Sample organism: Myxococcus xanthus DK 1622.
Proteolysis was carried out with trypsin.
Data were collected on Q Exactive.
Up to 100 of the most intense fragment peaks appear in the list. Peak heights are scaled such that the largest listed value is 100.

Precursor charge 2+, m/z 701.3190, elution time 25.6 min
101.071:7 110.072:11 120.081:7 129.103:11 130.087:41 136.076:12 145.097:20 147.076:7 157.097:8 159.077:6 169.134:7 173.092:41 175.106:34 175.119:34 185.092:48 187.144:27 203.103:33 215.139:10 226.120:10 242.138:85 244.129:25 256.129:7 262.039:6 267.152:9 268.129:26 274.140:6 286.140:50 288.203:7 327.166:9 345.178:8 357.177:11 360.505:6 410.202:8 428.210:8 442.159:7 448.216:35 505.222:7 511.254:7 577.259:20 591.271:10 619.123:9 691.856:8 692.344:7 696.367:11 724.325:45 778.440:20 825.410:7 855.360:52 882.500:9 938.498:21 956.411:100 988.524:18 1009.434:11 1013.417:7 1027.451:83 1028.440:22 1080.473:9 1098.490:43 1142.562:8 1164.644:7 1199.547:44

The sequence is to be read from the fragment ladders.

The precursor has m/z 701.3190 and charge 2+, which gives a neutral mass of 1400.623 Da.

Reading from the C-terminal end, the y series starts at water plus a proton (19.018):
y1 175.119: +156.101 = R
y ion 448.216: +273.097 = a gap that may be C(+57.02) + L/I, or S + W (this step gives no order)
y ion 577.259: +129.043 = E
y ion 724.325: +147.066 = F
y ion 855.360: +131.035 = M
y ion 956.411: +101.051 = T
y ion 1027.451: +71.040 = A
y ion 1199.547: +172.096 = a gap that may be A + T (this step gives no order)
Last y -> MH+ (whole peptide): 202.08 = a gap that may be A + M, or T + T (this step gives no order)

b ladder, starting at 1.007 for a proton, read from the N-terminus:
b2 203.103: +202.096 = a gap that may be A + M, or T + T (this step gives no order)
b ion 1098.490: +895.387 = a gap that this step does not resolve
Last b ion to MH+ minus water: 285.13 = a gap that may be E + R, or V + W (this step gives no order)

From b 1098.490, y 448.216 and the neutral mass: 144.07 = a gap that may be G + S (this step gives no order)
From b 1098.490, y 175.119 and the neutral mass: 129.03 = E

Together the steps give [gap 202.096][gap 172.096]ATMFE[gap 144.07]ER, with each open stretch written as its mass.

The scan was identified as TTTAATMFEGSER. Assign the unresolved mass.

The gap of 202.096 is TT, calculated 202.095.
The gap of 172.096 is TA, calculated 172.085.
The gap of 144.07 is GS, calculated 144.053.
The whole peptide comes to 1400.624 Da, against 1400.623 measured.

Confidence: 99%
Annotated peaks: 120.081 [immonium F], 145.097 [int(TA-CO)], 173.092 [int(TA)], 175.106 [a2], 175.119 [y1], 185.092 [b2-H2O], 203.103 [b2], 226.120 [int(TAA-H2O)], 244.129 [int(TAA)], 256.129 [int(TTA-H2O)], 274.140 [int(TTA)], 286.140 [b3-H2O], 345.178 [int(TTAA)], 357.177 [b4-H2O], 428.210 [b5-H2O], 448.216 [y4], 505.222 [y9-H2O++], 577.259 [y5], 591.271 [y11-H2O++], 724.325 [y6], 855.360 [y7], 956.411 [y8], 1009.434 [y9-H2O], 1027.451 [y9], 1080.473 [b11-H2O], 1098.490 [b11], 1199.547 [y11]